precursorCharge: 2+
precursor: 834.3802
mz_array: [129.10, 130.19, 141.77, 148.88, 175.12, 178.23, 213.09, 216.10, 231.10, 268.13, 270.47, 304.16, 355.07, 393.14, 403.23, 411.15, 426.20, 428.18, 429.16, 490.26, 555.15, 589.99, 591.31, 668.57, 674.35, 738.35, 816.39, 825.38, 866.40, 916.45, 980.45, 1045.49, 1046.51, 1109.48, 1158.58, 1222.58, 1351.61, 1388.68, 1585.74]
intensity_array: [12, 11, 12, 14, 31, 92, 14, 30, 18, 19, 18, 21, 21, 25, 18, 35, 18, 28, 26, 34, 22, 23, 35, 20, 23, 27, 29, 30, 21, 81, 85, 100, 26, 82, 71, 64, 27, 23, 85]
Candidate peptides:
* QSTELENQM(+15.99)TSVER	99%
Modified residues: oxidation on M9
Elemental formula: C65H110N20O29S
Mass error: -0.6 ppm
Bond coverage: 12 of 13
Peak annotations:
m/z 1045.49: y9-64
m/z 980.45: y8
m/z 1109.48: y9
m/z 916.45: y8-64
m/z 1158.58: y10-64
m/z 1222.58: y10
m/z 591.31: y5
m/z 490.26: y4
m/z 175.12: y1
m/z 825.38: precursor-18^2+
m/z 216.10: b2
m/z 428.18: b4-18
m/z 1351.61: y11
m/z 738.35: y6
m/z 429.16: b4-17
m/z 674.35: y6-64
m/z 866.40: y7
m/z 304.16: y2
m/z 231.10: internal-TE
m/z 403.23: y3
m/z 213.09: internal-TE-18

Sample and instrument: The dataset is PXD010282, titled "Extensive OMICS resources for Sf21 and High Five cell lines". The study covers Spodoptera frugiperda and Trichoplusia ni. Sample conditions: strain: High Five; material: cells; extract: tryptic peptides, high pH reversed-phase prefractionated; method: MaxQuant Andromeda peak list, HCD FTMS. Protease: trypsin. Where isotope peaks gave a fragment's charge, it was converted to its singly charged m/z.